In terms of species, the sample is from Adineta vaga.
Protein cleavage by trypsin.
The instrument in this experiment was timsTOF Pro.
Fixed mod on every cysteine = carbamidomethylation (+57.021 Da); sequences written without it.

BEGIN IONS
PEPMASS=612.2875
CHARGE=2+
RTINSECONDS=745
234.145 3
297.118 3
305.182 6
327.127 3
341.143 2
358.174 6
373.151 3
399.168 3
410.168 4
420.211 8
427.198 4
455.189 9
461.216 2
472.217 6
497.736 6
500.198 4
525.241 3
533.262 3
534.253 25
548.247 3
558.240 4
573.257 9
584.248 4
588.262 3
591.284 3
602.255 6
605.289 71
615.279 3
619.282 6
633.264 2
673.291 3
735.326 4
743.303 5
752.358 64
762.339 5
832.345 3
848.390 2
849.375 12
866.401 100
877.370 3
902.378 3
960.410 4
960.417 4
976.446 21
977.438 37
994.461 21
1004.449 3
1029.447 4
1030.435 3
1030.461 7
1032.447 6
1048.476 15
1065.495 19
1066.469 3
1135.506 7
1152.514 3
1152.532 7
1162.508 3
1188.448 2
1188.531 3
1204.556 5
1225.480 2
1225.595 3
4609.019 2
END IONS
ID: ASAQNFANDASK
Est. probability: 0.99
Elemental formula: C50H78N16O20
Calculated monoisotopic mass: 1222.5578 Da
Precursor error: +2.1 ppm
Matched intensity: 78%
Bond coverage: 10 of 11
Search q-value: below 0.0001
Protein: Lea1-C (D4NWE1)
Protein positions: 95-106
Annotation:
234.145 → y2
305.182 → y3
341.143 → b4-NH3
358.174 → b4
420.211 → y4
455.189 → b5-NH3
461.216 → AQNF internal
472.217 → b5
497.736 → y9^2+
534.253 → y5
588.262 → y6-NH3
602.255 → b6-NH3
605.289 → y6
619.282 → b6
673.291 → b7-NH3
735.326 → y7-NH3
752.358 → y7
848.390 → y8-H2O
849.375 → y8-NH3
866.401 → y8
902.378 → b9-NH3
976.446 → y9-H2O
977.438 → y9-NH3
994.461 → y9
1048.476 → y10-NH3
1065.495 → y10
1135.506 → y11-NH3
1152.532 → y11